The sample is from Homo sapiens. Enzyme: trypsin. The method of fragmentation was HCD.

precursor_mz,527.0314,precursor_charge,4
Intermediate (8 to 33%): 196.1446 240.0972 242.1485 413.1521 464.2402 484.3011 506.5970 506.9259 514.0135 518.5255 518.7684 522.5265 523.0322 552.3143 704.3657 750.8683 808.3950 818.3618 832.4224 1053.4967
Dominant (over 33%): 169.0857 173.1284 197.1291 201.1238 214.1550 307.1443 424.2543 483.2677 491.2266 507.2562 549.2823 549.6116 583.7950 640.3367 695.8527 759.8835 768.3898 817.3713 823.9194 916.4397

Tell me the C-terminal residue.
K (lysine).

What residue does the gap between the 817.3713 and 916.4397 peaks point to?
Here the gap is 99.0684, a match for valine (V) with its residue mass of 99.0684.

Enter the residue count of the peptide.
Its length is 17 residues.

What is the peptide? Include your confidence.
#1 QISLQQQLIHVMEHIC[Carbamidomethyl]K (almost certain)

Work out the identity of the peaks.
IS-CO internal = 173.1284, y9++ = 583.7950, a2 = 214.1550, y11-NH3++ = 695.8527, y12-NH3++ = 759.8835, b4-H2O = 424.2543, y6 = 817.3713, y2 = 307.1443, y13-NH3++ = 823.9194, IS internal = 201.1238, y7 = 916.4397, y10++ = 640.3367, y12++ = 768.3898, b5-H2O = 552.3143, y11++ = 704.3657, p-H2O++++ = 522.5265, b2 = 242.1485, y13++ = 832.4224, y8 = 1053.4967